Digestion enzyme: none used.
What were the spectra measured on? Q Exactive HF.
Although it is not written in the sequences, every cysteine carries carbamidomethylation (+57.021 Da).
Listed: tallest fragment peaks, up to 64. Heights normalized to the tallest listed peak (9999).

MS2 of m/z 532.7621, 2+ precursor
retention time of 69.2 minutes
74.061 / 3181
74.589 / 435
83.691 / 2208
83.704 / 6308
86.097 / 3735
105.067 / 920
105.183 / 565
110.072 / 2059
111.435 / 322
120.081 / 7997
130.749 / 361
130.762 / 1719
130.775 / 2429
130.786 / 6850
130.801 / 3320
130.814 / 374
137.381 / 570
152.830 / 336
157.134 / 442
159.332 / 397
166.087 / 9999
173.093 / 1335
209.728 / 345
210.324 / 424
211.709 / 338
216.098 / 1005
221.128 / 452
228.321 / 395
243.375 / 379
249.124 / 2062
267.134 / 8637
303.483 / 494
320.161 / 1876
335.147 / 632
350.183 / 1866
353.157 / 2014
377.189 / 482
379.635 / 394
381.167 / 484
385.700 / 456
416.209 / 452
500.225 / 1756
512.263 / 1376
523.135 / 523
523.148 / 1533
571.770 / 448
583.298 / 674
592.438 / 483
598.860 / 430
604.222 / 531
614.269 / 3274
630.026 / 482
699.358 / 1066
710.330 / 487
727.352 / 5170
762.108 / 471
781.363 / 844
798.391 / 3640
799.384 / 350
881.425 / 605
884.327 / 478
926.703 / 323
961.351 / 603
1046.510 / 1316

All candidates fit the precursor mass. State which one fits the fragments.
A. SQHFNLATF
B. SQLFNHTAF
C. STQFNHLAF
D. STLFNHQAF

A; SQHFNLATF.

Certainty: confident
Peak assignments: 166.09 -> y1, 267.13 -> y2, 216.10 -> b2, 353.16 -> b3, 500.23 -> b4, 614.27 -> b5, 727.35 -> b6, 798.39 -> b7, 249.12 -> y2-H2O, 320.16 -> y3-H2O, 416.21 -> y7-H2O^2+, 335.15 -> b3-H2O, 710.33 -> b6-NH3, 781.36 -> b7-NH3, 881.43 -> b8-H2O, 699.36 -> a6, 173.09 -> internal AT, 512.26 -> internal HFNL, 74.06 -> T immonium, 86.10 -> L/I immonium, 110.07 -> H immonium, 120.08 -> F immonium